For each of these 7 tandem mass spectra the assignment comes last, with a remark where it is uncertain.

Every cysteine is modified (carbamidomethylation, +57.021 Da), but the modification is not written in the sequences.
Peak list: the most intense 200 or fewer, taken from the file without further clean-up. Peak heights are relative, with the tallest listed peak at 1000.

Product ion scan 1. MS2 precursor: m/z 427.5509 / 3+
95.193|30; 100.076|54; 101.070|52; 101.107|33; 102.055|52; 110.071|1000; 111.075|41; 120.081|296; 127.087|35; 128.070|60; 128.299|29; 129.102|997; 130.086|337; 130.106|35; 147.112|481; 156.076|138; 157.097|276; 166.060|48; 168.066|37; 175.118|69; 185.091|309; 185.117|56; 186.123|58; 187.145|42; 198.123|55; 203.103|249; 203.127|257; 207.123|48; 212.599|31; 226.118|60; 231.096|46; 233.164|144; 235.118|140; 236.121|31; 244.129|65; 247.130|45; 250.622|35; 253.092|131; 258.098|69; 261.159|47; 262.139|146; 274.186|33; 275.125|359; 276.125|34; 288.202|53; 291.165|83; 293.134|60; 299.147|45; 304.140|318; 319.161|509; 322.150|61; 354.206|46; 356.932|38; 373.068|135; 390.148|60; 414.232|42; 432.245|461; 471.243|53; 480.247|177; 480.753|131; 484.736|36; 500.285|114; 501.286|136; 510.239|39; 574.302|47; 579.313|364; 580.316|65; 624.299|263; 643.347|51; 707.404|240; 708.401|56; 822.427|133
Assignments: 147.112 -> y(1), 262.139 -> y(2), 319.161 -> y(3), 432.245 -> y(4), 579.313 -> y(5), 707.404 -> y(6), 354.206 -> y(6)^2, 822.427 -> y(7), 480.247 -> y(8)^2, 185.091 -> b(2), 322.150 -> b(3), 129.102 -> y(1)-H2O, 130.086 -> y(1)-NH3, 244.129 -> y(2)-H2O, 414.232 -> y(4)-H2O, 471.243 -> y(8)-H2O^2, 304.140 -> b(3)-H2O, 157.097 -> a(2), 207.123 -> int(PH-CO), 233.164 -> int(FL-CO), 235.118 -> int(PH), 247.130 -> int(HH-CO), 253.092 -> int(HN(deam)), 261.159 -> int(FL), 275.125 -> int(HH), 390.148 -> int(HHN(deam)), 101.107 -> imm(K), 110.071 -> imm(H), 120.081 -> imm(F), 111.075 -> imm(H) iso1, 130.106 -> y(1)-H2O iso1, 236.121 -> int(PH) iso1, 276.125 -> int(HH) iso1, 480.753 -> y(8)^2 iso1, 580.316 -> y(5) iso1, 708.401 -> y(6) iso1
Call: SPHHN(deam)KFLGDK - 99%
PTMs: deamidation on N5

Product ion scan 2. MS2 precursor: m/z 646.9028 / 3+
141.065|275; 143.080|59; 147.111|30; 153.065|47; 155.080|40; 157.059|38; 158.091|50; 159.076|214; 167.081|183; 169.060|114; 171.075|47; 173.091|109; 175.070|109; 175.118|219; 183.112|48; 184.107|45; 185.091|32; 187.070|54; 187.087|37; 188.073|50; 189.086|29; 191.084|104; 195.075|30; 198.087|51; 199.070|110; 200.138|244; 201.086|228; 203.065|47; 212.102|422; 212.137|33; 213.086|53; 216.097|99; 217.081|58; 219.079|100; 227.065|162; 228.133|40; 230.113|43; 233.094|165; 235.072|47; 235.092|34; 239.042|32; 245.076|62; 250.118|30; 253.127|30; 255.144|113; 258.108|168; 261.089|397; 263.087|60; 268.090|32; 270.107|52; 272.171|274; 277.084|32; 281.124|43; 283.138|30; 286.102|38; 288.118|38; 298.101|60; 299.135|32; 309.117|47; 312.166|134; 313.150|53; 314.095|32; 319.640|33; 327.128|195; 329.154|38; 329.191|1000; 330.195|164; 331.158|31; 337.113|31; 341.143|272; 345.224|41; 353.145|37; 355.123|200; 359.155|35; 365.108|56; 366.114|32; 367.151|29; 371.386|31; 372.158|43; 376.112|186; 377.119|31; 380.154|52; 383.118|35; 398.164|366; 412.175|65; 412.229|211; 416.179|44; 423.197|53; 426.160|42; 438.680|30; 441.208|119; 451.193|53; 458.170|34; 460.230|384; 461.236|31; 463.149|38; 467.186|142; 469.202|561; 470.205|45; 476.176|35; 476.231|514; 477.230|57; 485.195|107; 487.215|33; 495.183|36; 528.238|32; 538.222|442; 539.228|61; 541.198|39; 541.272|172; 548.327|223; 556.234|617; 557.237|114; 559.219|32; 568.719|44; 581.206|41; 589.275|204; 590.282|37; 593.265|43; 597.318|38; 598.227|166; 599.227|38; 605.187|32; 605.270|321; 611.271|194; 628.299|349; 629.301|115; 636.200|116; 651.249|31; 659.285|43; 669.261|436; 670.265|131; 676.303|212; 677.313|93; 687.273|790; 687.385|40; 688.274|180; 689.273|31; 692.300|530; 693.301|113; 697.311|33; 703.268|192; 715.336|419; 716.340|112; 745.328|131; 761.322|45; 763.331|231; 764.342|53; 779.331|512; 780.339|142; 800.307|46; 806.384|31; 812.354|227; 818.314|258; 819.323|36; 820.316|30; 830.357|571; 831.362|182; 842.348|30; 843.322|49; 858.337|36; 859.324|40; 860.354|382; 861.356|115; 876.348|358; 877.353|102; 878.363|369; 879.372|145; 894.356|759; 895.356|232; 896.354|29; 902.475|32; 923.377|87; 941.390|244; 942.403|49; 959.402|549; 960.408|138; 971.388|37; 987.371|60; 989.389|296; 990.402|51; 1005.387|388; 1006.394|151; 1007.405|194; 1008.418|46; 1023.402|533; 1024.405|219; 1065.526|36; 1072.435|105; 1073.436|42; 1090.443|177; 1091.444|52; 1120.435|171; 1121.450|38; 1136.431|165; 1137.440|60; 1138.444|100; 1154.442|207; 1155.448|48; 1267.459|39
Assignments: 175.118 -> y(1), 272.171 -> y(2), 329.191 -> y(3), 476.231 -> y(4), 605.270 -> y(5), 692.300 -> y(6), 779.331 -> y(7), 894.356 -> y(8), 1023.402 -> y(9), 1154.442 -> y(10), 239.042 -> b(2), 158.091 -> y(1)-NH3, 255.144 -> y(2)-NH3, 312.166 -> y(3)-NH3, 412.229 -> y(4)-CH4SO, 541.272 -> y(5)-CH4SO, 628.299 -> y(6)-CH4SO, 715.336 -> y(7)-CH4SO, 761.322 -> y(7)-H2O, 830.357 -> y(8)-CH4SO, 876.348 -> y(8)-H2O, 438.680 -> y(8)-H2O^2, 959.402 -> y(9)-CH4SO, 1005.387 -> y(9)-H2O, 1090.443 -> y(10)-CH4SO, 1136.431 -> y(10)-H2O, 568.719 -> y(10)-H2O^2, 1267.459 -> y(11)-H2O, 141.065 -> b(2)-H3PO4, 212.102 -> b(3)-H3PO4, 341.143 -> b(4)-H3PO4, 398.164 -> b(5)-H3PO4, 469.202 -> b(6)-H3PO4, 556.234 -> b(7)-H3PO4, 636.200 -> b(7)-H2O, 687.273 -> b(8)-H3PO4, 818.314 -> b(9)-H3PO4, 155.080 -> int(GP), 157.059 -> int(SS-H2O), 159.076 -> int(AS), 169.060 -> int(EG-H2O), 173.091 -> int(AE-CO), 175.070 -> int(SS), 187.070 -> int(EG), 189.086 -> int(SE-CO), 191.084 -> int(SM-CO), 198.087 -> int(GAS-H2O), 199.070 -> int(SE-H2O), 201.086 -> int(AE), 203.065 -> int(DS), 216.097 -> int(GAS), 217.081 -> int(SE), 219.079 -> int(SM), 227.065 -> int(ED-H2O), 233.094 -> int(ME-CO), 235.092 -> int(MM-CO), 245.076 -> int(ED), 258.108 -> int(AEG), 261.089 -> int(ME), 263.087 -> int(MM), 277.084 -> int(EM(ox)), 376.112 -> int(MED), 463.149 -> int(MEDS), 330.195 -> y(3) iso1, 377.119 -> int(MED) iso1, 470.205 -> b(6)-H3PO4 iso1, 477.230 -> y(4) iso1, 557.237 -> b(7)-H3PO4 iso1, 629.301 -> y(6)-CH4SO iso1, 688.274 -> b(8)-H3PO4 iso1, 689.273 -> b(8)-H3PO4 iso2, 693.301 -> y(6) iso1, 716.340 -> y(7)-CH4SO iso1, 780.339 -> y(7) iso1, 819.323 -> b(9)-H3PO4 iso1, 820.316 -> b(9)-H3PO4 iso2, 831.362 -> y(8)-CH4SO iso1, 877.353 -> y(8)-H2O iso1, 895.356 -> y(8) iso1, 896.354 -> y(8) iso2, 960.408 -> y(9)-CH4SO iso1, 1006.394 -> y(9)-H2O iso1, 1024.405 -> y(9) iso1, 1091.444 -> y(10)-CH4SO iso1, 1137.440 -> y(10)-H2O iso1, 1155.448 -> y(10) iso1
Call: AS(ph)AEGASMMEDSSEM(ox)GPR - 80%; ASAEGAS(ph)MMEDSSEM(ox)GPR - 15%
The site of the modification is ambiguous.

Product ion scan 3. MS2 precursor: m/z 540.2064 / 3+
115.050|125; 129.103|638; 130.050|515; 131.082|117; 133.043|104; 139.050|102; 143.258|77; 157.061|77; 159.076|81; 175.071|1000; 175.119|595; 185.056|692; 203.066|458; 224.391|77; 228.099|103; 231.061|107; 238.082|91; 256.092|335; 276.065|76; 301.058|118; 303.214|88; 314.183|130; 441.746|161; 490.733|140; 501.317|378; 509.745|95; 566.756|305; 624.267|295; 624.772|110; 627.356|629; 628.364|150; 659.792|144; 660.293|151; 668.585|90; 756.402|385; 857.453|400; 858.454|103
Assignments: 175.119 -> y(1), 303.214 -> y(2), 501.317 -> y(4), 203.066 -> b(2), 627.356 -> y(6)-H3PO4, 314.183 -> y(6)-H3PO4^2, 756.402 -> y(7)-H3PO4, 857.453 -> y(8)-H3PO4, 566.756 -> y(10)-H3PO4^2, 624.267 -> y(11)-H3PO4^2, 659.792 -> y(12)-H3PO4^2, 185.056 -> b(2)-H2O, 256.092 -> b(3)-H2O, 175.071 -> a(2), 131.082 -> int(SA-CO), 159.076 -> int(SA), 231.061 -> int(DD), 276.065 -> int(DC), 133.043 -> imm(C(cam)), 624.772 -> y(11)-H3PO4^2 iso1, 628.364 -> y(6)-H3PO4 iso1, 660.293 -> y(12)-H3PO4^2 iso1, 858.454 -> y(8)-H3PO4 iso1
Call: DSADDCTEGS(ph)PTKR - 99%
PTMs: phosphorylation on S10

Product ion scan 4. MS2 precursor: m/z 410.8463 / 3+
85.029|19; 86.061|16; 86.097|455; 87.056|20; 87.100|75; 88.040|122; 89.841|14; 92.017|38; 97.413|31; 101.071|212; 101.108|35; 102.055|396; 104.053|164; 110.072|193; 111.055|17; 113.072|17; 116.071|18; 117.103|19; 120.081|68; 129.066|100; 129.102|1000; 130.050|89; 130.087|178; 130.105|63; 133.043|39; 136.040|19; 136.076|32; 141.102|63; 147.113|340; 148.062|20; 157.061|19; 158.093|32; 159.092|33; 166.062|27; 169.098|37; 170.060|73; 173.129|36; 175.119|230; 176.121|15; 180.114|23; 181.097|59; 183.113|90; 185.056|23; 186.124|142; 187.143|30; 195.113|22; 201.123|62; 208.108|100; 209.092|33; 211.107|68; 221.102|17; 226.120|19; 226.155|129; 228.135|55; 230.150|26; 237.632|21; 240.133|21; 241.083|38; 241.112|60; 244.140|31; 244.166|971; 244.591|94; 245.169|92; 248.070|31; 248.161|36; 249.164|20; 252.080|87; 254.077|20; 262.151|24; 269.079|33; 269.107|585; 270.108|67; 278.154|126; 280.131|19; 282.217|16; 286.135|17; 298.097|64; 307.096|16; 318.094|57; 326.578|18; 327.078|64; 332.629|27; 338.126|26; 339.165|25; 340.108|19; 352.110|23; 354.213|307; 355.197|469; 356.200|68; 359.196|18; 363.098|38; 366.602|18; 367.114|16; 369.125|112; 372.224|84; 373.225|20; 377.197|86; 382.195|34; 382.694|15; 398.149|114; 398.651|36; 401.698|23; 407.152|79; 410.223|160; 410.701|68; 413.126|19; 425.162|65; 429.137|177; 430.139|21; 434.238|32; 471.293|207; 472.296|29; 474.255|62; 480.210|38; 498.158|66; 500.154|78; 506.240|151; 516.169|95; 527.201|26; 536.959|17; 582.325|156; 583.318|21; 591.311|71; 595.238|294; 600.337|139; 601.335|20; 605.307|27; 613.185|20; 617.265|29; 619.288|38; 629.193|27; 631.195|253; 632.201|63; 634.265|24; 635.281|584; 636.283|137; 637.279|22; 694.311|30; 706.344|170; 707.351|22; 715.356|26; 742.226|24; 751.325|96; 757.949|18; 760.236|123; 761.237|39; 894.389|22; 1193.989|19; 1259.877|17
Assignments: 147.113 -> y(1), 244.166 -> y(2), 372.224 -> y(3), 471.293 -> y(4), 600.337 -> y(5), 715.356 -> y(6), 401.698 -> y(7)^2, 269.107 -> b(2), 429.137 -> b(3), 516.169 -> b(4), 631.195 -> b(5), 760.236 -> b(6), 129.102 -> y(1)-H2O, 130.087 -> y(1)-NH3, 226.155 -> y(2)-H2O, 354.213 -> y(3)-H2O, 355.197 -> y(3)-NH3, 582.325 -> y(5)-H2O, 498.158 -> b(4)-H2O, 613.185 -> b(5)-H2O, 307.096 -> b(5)-H2O^2, 742.226 -> b(6)-H2O, 241.112 -> a(2), 363.098 -> int(CSD), 500.154 -> int(HCSD), 88.040 -> imm(D), 101.071 -> imm(Q), 101.108 -> imm(K), 102.055 -> imm(E), 104.053 -> imm(M), 110.072 -> imm(H), 133.043 -> imm(C(cam)), 130.105 -> y(1)-H2O iso1, 245.169 -> y(2) iso1, 270.108 -> b(2) iso1, 356.200 -> y(3)-NH3 iso1, 373.225 -> y(3) iso1, 430.139 -> b(3) iso1, 472.296 -> y(4) iso1, 601.335 -> y(5) iso1, 632.201 -> b(5) iso1, 761.237 -> b(6) iso1
Call: MHCSDEVQPK - 99%
PTMs: only the fixed ones

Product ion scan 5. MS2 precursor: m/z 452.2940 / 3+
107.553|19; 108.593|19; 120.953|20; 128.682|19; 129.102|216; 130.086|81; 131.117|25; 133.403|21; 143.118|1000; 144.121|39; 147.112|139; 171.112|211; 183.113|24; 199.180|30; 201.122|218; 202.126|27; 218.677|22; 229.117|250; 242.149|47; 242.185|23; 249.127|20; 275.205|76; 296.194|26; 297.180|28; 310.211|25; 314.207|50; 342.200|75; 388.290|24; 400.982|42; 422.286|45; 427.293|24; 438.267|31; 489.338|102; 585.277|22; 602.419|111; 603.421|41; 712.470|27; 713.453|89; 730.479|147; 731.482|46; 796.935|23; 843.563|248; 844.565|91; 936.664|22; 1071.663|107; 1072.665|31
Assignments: 147.112 -> y(1), 275.205 -> y(2), 388.290 -> y(3), 489.338 -> y(4), 602.419 -> y(5), 730.479 -> y(6), 843.563 -> y(7), 422.286 -> y(7)^2, 1071.663 -> y(9), 171.112 -> b(2), 129.102 -> y(1)-H2O, 130.086 -> y(1)-NH3, 712.470 -> y(6)-H2O, 713.453 -> y(6)-NH3, 143.118 -> a(2), 201.122 -> int(LN(deam)-CO), 229.117 -> int(LN(deam)), 242.149 -> int(LQ), 242.185 -> int(LK), 342.200 -> int(ILN(deam)), 144.121 -> a(2) iso1, 202.126 -> int(LN(deam)-CO) iso1, 603.421 -> y(5) iso1, 731.482 -> y(6) iso1, 844.565 -> y(7) iso1, 1072.665 -> y(9) iso1
Call: GILN(deam)LLQLTLKK - 99%
PTMs: deamidation on N4

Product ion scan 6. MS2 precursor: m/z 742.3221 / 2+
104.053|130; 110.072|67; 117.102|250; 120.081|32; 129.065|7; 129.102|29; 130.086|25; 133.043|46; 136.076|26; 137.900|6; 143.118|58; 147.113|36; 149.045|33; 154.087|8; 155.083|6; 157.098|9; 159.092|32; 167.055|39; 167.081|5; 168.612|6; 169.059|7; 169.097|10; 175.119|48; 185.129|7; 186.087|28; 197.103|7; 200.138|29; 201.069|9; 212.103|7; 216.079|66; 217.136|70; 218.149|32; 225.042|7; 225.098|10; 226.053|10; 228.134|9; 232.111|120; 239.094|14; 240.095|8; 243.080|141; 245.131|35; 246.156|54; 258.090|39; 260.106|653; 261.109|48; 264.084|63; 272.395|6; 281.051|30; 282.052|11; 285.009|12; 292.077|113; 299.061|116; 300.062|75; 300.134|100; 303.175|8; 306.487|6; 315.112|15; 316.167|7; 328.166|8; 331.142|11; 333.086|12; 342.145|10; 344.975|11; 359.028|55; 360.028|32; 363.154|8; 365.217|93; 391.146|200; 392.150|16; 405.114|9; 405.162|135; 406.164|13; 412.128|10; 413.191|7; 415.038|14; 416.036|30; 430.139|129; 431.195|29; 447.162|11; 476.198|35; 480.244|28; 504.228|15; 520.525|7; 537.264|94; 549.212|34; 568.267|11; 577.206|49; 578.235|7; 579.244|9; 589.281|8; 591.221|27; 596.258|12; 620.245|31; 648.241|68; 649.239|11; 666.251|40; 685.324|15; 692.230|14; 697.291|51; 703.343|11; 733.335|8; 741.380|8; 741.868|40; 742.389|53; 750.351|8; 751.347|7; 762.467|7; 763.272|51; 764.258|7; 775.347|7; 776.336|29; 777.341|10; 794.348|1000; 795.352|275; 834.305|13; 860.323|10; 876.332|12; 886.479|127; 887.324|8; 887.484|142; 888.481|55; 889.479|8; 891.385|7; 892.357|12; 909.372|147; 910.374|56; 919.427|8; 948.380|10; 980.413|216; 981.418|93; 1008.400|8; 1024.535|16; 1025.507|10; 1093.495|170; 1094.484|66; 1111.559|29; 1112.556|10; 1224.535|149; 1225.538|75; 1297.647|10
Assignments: 147.113 -> y(1), 218.149 -> y(2), 365.217 -> y(3), 480.244 -> y(4), 537.264 -> y(5), 697.291 -> y(6), 794.348 -> y(7), 909.372 -> y(8), 980.413 -> y(9), 1093.495 -> y(10), 1224.535 -> y(11), 260.106 -> b(2), 391.146 -> b(3), 504.228 -> b(4), 129.102 -> y(1)-H2O, 130.086 -> y(1)-NH3, 200.138 -> y(2)-H2O, 776.336 -> y(7)-H2O, 892.357 -> y(8)-NH3, 232.111 -> a(2), 363.154 -> a(3), 185.129 -> int(LA), 217.136 -> int(ML-CO), 245.131 -> int(ML), 258.090 -> int(PC), 264.084 -> int(CM-CO), 292.077 -> int(CM), 315.112 -> int(PCG), 316.167 -> int(MLA), 333.086 -> int(CGD), 405.162 -> int(CML), 430.139 -> int(DPCG), 431.195 -> int(MLAD), 476.198 -> int(CMLA), 577.206 -> int(PCGDF), 648.241 -> int(PCGDFA), 104.053 -> imm(M), 120.081 -> imm(F), 133.043 -> imm(C(cam)), 261.109 -> b(2) iso1, 392.150 -> b(3) iso1, 406.164 -> int(CML) iso1, 649.239 -> int(PCGDFA) iso1, 777.341 -> y(7)-H2O iso1, 795.352 -> y(7) iso1, 910.374 -> y(8) iso1, 981.418 -> y(9) iso1, 1094.484 -> y(10) iso1, 1225.538 -> y(11) iso1
Call: VCMLADPCGDFAK - 99%
PTMs: only the fixed ones

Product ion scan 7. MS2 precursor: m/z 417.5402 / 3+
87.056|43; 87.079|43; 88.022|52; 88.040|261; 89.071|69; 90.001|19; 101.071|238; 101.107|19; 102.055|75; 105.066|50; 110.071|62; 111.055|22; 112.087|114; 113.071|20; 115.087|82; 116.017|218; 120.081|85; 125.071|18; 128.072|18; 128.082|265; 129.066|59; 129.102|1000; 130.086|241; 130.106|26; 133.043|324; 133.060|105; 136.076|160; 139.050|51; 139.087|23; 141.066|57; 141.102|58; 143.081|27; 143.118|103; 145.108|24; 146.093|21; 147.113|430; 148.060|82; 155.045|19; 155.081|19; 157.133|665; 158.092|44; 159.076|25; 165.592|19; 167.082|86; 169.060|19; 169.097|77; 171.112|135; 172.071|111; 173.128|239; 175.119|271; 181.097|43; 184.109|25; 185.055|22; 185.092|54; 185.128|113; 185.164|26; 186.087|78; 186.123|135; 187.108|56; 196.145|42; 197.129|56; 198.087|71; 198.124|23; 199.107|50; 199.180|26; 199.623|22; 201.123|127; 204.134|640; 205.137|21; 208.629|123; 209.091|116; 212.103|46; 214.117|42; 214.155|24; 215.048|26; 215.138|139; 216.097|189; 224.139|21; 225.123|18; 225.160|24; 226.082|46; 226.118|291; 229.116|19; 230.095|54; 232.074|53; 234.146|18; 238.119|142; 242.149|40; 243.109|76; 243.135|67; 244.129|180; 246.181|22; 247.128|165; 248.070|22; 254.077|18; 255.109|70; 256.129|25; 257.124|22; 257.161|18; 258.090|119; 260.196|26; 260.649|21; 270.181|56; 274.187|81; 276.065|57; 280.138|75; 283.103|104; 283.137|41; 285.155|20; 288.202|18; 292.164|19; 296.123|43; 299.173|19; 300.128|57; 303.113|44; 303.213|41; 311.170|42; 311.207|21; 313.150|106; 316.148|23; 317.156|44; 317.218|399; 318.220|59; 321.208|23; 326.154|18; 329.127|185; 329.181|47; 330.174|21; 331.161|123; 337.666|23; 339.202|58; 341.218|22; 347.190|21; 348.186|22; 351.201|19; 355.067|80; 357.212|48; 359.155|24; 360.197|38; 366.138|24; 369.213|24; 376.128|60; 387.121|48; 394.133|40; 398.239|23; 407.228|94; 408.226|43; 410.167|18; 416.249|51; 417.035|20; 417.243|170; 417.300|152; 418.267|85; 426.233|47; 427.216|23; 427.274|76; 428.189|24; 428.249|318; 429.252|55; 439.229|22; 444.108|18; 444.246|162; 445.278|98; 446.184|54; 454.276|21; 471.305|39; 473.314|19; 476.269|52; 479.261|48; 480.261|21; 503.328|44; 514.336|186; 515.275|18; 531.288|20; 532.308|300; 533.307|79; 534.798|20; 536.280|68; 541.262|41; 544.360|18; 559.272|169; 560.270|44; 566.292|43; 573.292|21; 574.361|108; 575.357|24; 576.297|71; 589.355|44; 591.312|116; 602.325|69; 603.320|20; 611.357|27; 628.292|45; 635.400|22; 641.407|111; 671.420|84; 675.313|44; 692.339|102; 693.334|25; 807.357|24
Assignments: 147.113 -> y(1), 204.134 -> y(2), 317.218 -> y(3), 445.278 -> y(4), 532.308 -> y(5), 692.339 -> y(6), 244.129 -> b(2), 331.161 -> b(3), 444.246 -> b(4), 559.272 -> b(5), 280.138 -> b(5)^2, 129.102 -> y(1)-H2O, 130.086 -> y(1)-NH3, 186.123 -> y(2)-H2O, 187.108 -> y(2)-NH3, 428.249 -> y(4)-NH3, 675.313 -> y(6)-NH3, 337.666 -> y(6)-H2O^2, 226.118 -> b(2)-H2O, 313.150 -> b(3)-H2O, 426.233 -> b(4)-H2O, 427.216 -> b(4)-NH3, 541.262 -> b(5)-H2O, 88.040 -> a(1), 416.249 -> a(4), 299.173 -> int(QLG), 311.170 -> int(SQL-H2O), 316.148 -> int(SID), 329.181 -> int(SQL), 376.128 -> int(CSQ), 101.071 -> imm(Q), 101.107 -> imm(K), 133.043 -> imm(C(cam)), 130.106 -> y(1)-H2O iso1, 205.137 -> y(2) iso1, 318.220 -> y(3) iso1, 429.252 -> y(4)-NH3 iso1, 533.307 -> y(5) iso1, 560.270 -> b(5) iso1, 693.334 -> y(6) iso1
Call: DKSIDCSQLGK - 99%
PTMs: only the fixed ones

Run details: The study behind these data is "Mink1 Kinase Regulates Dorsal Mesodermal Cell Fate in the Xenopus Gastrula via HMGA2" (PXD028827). Species sampled: Xenopus tropicalis. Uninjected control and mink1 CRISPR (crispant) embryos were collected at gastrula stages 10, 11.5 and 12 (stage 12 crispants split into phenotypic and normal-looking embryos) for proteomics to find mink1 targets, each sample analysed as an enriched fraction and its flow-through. The measurements were made on LTQ Orbitrap Elite.